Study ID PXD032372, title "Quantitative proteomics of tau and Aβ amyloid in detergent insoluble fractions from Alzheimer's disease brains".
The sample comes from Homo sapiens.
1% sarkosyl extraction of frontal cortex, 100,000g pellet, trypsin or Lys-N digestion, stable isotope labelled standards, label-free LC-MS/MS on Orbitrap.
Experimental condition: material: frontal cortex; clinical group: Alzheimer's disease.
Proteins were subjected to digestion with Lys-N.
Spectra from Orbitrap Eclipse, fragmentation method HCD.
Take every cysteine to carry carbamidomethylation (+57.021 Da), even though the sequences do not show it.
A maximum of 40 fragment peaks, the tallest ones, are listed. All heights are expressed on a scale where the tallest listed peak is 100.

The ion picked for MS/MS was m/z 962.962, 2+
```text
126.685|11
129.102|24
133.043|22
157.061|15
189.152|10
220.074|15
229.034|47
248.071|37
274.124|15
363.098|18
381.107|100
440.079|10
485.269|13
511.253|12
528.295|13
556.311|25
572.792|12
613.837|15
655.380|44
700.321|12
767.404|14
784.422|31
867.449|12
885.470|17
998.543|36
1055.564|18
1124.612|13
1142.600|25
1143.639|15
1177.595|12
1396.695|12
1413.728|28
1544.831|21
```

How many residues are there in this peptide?
A total of 18 residues.

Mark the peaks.
- imm(C(cam)), 133.04
- internal CS-CO, 220.07
- internal CS, 248.07
- internal IC, 274.12
- y3-H2O, 363.10
- y3, 381.11
- b4, 485.27
- b10++, 528.30
- b5, 556.31
- b6, 655.38
- b7-NH3, 767.40
- b7, 784.42
- b8-H2O, 867.45
- b8, 885.47
- b9, 998.54
- b10, 1055.56
- b11-H2O, 1124.61
- b11, 1142.60
- b14-H2O, 1413.73
- b15, 1544.83

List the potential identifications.
KNLEAVETLGSTSTICSD
Confidence in the match: firm, 99%

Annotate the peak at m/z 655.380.
Ion: b6. m/z: 655.380. Corresponds to the first 6 residues (KNLEAV), charge 1+.

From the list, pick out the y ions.
y3.